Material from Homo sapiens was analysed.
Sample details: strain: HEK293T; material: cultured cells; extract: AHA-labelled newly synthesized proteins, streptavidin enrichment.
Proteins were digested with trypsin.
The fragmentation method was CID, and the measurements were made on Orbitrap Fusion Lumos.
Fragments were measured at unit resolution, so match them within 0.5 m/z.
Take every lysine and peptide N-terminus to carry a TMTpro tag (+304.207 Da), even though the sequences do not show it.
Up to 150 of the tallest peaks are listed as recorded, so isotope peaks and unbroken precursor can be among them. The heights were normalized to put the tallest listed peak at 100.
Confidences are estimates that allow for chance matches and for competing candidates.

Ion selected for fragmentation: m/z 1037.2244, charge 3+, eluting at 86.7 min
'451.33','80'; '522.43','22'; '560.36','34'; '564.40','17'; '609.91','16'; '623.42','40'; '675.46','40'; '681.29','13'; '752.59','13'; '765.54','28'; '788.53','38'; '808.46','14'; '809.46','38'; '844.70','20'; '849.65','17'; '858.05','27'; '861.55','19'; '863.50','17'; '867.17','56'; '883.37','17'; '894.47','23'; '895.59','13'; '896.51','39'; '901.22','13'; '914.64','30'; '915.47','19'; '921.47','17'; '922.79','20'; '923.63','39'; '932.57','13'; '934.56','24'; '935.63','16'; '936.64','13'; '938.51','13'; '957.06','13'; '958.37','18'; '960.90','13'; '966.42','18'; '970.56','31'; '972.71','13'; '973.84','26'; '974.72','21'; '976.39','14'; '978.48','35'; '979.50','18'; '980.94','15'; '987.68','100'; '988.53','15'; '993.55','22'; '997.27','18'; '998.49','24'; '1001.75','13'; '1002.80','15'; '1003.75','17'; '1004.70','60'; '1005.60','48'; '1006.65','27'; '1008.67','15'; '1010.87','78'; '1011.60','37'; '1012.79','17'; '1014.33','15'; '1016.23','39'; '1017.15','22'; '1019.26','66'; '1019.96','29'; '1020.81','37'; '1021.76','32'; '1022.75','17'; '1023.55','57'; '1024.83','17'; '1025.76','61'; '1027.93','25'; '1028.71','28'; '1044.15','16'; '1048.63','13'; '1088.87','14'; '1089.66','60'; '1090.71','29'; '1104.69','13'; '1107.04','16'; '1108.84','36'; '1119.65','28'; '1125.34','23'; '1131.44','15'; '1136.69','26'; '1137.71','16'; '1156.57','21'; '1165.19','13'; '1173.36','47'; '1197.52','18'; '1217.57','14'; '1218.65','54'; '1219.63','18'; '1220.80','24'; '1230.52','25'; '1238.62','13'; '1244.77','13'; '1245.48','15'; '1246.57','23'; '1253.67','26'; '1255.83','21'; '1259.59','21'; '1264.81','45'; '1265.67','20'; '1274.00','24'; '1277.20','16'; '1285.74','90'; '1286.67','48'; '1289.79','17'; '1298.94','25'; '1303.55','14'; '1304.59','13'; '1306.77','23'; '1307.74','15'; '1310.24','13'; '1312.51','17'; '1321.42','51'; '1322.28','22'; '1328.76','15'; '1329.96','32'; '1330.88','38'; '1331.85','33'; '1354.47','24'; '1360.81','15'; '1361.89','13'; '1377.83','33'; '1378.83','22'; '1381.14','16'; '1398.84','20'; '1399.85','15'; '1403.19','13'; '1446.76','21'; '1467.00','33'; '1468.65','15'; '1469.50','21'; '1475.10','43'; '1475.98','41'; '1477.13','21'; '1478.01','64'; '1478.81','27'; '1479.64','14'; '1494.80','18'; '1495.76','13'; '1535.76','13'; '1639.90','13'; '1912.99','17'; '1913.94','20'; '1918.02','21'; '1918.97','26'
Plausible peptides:
* VTVQELDGSFNHTLQIEENSLK, 0.99
Modifications: only the fixed ones | Formula: C124[13C]14H223N31[15N]4O45 | Calculated mass: 3108.6588 Da | Precursor mass error: -2.4 ppm | Cleavages seen: 12 of 21 | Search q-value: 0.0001 | Organism: Homo sapiens | Residues the ladder does not order: V1-V3, Q4-E5, L6-D7, G8-N11, H12-T13, N19-S20
What each peak is:
451.33: y1
564.40: y2
765.54: y4
808.46: y11(2+)
861.55: b5
867.17: b13(2+)
894.47: y5
895.59: y5+i
923.63: b14(2+)
987.68: b15(2+)
1010.87: y15(2+)
1023.55: y6
1044.15: b16(2+)
1089.66: b7
1090.71: b7+i
1108.84: b17(2+)
1119.65: y7-17
1125.34: y17(2+)
1136.69: y7
1137.71: y7+i
1173.36: b18(2+)
1253.67: y19(2+)
1264.81: y8
1265.67: y8+i
1274.00: b20(2+)
1329.96: b21(2+)
1360.81: y9-17
1361.89: y9-17+i
1377.83: y9
1378.83: y9+i
1494.80: b11
1495.76: b11+i